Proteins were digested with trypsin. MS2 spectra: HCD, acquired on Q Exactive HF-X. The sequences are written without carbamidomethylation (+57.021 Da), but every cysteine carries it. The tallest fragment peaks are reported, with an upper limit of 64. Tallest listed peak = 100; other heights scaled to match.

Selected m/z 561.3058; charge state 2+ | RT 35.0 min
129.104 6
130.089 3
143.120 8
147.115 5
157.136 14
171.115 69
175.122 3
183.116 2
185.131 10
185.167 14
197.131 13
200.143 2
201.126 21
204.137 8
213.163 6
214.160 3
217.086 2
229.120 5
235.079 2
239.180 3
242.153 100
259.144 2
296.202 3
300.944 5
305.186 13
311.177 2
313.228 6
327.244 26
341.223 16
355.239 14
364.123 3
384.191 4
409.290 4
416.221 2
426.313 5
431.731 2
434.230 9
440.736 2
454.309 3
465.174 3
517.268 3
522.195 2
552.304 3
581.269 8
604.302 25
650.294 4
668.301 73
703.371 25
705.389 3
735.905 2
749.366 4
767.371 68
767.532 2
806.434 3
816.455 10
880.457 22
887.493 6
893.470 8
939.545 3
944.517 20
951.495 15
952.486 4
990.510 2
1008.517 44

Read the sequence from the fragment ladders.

For precursor m/z 561.3058 and charge 2+: neutral mass 1120.597 Da.

Start at 19.018 (water plus a proton) and follow the y series from the C-terminus:
y1 147.115: +128.097 = K
y2 204.137: +57.022 = G
y3 305.186: +101.049 = T
y4 434.230: +129.044 = E
y5 581.269: +147.039 = M(+15.99)
y6 668.301: +87.032 = S
y7 767.371: +99.070 = V
y8 880.457: +113.086 = L/I
y9 951.495: +71.038 = A
y10 1008.517: +57.022 = G
The last y ion falls 113.09 short of MH+, which corresponds to L/I

The b ions, taken from the N-terminus, build up from a proton (1.007):
b2 171.115: +170.108 = a gap (could be A + V, or G + L/I, in either order)
b3 242.153: +71.038 = A
b4 355.239: +113.086 = L/I
b5 454.309: +99.070 = V

IGALVSM(+15.99)ETGK, calculated mass 1120.580 Da, is the peptide that was matched. The steps do not tell L from I, so the letters chosen there are not shown by the ladders.

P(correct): 99%
Peak assignments:
y1-H2O 129.104
y1-NH3 130.089
a2 143.120
y1 147.115
int(AL-CO) 157.136
b2 171.115
int(AL) 185.131
int(LV-CO) 185.167
y2 204.137
int(LV) 213.163
a3 214.160
int(SM(+15.99)) 235.079
b3 242.153
y3 305.186
a4 327.244
int(GALV) 341.223
b4 355.239
int(SM(+15.99)E) 364.123
y7 2+ 384.191
y4-H2O 416.221
a5 426.313
y8-H2O 2+ 431.731
y4 434.230
y8 2+ 440.736
b5 454.309
int(SM(+15.99)ET) 465.174
y5-CH4SO 517.268
p-H2O 2+ 552.304
y5 581.269
y6-CH4SO 604.302
y6-H2O 650.294
y6 668.301
y7-CH4SO 703.371
y7-H2O 749.366
y7 767.371
y8-CH4SO 816.455
y8 880.457
y9-CH4SO 887.493
y10-CH4SO 944.517
y9 951.495
y10-H2O 990.510
y10 1008.517